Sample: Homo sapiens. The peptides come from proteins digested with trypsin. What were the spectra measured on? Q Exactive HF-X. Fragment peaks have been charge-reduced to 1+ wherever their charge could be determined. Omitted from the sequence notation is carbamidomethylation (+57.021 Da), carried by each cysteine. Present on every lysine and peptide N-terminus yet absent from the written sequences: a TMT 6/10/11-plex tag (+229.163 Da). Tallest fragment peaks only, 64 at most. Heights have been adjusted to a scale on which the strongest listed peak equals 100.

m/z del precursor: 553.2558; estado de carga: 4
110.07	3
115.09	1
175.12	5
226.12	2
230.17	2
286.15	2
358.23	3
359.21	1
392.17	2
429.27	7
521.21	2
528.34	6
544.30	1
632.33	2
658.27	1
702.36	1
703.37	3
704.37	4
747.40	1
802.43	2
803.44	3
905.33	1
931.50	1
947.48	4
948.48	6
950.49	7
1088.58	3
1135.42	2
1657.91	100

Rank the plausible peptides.
QAVPQANHTESCHECGR
Assignment confidence: confident, 99%
Could also be: none close

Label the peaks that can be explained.
mz,ion
175.12,y(1)
392.17,y(3)
521.21,y(4)
658.27,y(5)
905.33,y(7)
1135.42,y(9)
358.23,b(1)
429.27,b(2)
528.34,b(3)
110.07,imm(H)
230.17,intact tag

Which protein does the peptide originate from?
Pleckstrin homology domain-containing family A member 7 (PLEKHA7, Q6IQ23), residues 299 to 315.